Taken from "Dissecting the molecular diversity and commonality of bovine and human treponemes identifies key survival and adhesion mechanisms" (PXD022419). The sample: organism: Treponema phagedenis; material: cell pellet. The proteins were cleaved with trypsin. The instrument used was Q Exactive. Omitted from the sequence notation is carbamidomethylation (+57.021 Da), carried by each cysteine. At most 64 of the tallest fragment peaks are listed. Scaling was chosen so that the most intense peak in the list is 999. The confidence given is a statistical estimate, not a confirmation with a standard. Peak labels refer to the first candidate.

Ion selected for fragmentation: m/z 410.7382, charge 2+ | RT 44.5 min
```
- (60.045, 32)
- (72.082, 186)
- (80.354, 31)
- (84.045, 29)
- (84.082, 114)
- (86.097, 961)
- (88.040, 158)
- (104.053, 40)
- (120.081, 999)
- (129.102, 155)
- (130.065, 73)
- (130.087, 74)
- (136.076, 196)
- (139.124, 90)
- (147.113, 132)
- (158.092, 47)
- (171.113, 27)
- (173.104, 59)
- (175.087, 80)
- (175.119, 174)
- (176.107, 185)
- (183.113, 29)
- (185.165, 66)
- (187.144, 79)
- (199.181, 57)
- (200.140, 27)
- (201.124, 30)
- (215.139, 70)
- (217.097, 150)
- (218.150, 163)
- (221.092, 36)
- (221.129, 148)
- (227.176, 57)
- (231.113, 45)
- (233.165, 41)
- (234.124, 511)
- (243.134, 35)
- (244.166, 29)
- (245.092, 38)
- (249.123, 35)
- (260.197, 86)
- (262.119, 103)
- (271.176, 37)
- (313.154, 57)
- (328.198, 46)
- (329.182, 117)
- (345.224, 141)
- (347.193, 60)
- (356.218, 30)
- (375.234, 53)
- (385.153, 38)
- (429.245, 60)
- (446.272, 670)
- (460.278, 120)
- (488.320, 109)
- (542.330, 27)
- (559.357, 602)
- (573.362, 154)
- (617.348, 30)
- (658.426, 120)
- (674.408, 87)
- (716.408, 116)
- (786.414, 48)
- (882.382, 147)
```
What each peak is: {"y1": 175.119, "y3": 345.224, "y4": 446.272, "y5": 559.357, "b2": 262.119, "y1-17": 158.092, "y2-17": 271.176, "y3-17": 328.198, "y4-17": 429.245, "y5-17": 542.330, "b2-17": 245.092, "a2": 234.124, "int GL": 171.113, "int IT-28": 187.144, "int IT": 215.139, "immonium L/I": 86.097, "immonium F": 120.081}
Putative peptide: NFITGLR (0.98)
Chemical formula: C37H61N11O10
Calculated monoisotopic mass: 819.4603 Da
Protein: GntR family transcriptional regulator (FUT82_10530, A0A0B7GU03)
Observed mass: 819.462 Da
Stretches of unproven order: N1-F2, G5-L6